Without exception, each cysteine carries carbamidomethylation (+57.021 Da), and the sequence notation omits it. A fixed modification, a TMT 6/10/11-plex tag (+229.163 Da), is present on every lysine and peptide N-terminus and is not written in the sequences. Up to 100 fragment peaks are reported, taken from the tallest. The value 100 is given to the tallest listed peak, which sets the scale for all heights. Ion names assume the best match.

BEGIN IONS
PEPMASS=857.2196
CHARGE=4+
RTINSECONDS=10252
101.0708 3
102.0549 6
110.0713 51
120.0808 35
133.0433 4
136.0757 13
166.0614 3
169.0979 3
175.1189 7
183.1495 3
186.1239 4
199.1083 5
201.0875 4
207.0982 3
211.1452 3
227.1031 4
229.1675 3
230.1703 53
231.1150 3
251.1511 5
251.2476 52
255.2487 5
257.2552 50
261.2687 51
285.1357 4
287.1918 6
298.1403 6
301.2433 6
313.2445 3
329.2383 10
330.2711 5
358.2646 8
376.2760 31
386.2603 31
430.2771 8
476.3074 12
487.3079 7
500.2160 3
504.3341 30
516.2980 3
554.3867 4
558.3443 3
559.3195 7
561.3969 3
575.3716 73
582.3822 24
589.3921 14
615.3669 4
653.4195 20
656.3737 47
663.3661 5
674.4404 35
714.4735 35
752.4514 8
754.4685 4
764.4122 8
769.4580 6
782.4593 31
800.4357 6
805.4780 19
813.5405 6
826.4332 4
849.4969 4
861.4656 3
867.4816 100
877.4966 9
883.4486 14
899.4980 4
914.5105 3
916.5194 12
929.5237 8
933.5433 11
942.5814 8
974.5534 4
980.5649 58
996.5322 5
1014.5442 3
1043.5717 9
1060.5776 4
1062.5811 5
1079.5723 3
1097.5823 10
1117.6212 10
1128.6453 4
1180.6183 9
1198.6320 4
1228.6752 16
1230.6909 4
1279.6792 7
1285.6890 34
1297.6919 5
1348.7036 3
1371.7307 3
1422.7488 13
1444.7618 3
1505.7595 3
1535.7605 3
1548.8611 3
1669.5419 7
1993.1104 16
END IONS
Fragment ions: 376.2760 y1, 504.3341 y2, 575.3716 y3, 674.4404 y4, 805.4780 y5, 933.5433 y6, 1062.5811 y7, 329.2383 b1, 476.3074 b2, 589.3921 b3, 752.4514 b4, 867.4816 b5, 980.5649 b6, 1117.6212 b7, 559.3195 b7²⁺, 358.2646 y1-H2O, 487.3079 y2-NH3, 558.3443 y3-NH3, 916.5194 y6-NH3, 301.2433 a1, 561.3969 a3, 183.1495 int. PL-CO, 199.1083 int. EP-CO, 211.1452 int. PL, 227.1031 int. EP, 231.1150 int. MV, 251.1511 int. LH, 500.2160 int. EPLC, 764.4122 int. NKYE, 101.0708 imm(Q), 102.0549 imm(E), 110.0713 imm(H), 120.0808 imm(F), 133.0433 imm(C(cam)), 136.0757 imm(Y), 230.1703 whole tag
Leading candidate: VFIYDLHINKYEPLCEQMVAQK (prob. 99%)
Modifications: only the fixed ones; Formula: C149[13C]12H252N33[15N]3O41S2; Calculated mass: 3424.8496 Da; Precursor mass error: -0.1 ppm; Share of listed intensity explained: 50%; Backbone bonds with an ion: 14 of 21; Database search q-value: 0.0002; Taxon: Mytilus galloprovincialis; Order taken from the database: I8-C15

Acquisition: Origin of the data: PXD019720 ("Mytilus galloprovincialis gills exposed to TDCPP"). The biological source of the sample is Mytilus galloprovincialis. Experimental condition: run type: fraction series; material: gills; mixed conditions: control, solvent control (acetone) and TDCPP 10 µg/L at 7 and 28 days; extract: high pH reversed-phase peptide fraction; fraction: fraction 7. Proteins were proteolysed with trypsin. Which instrument? LTQ Orbitrap Elite.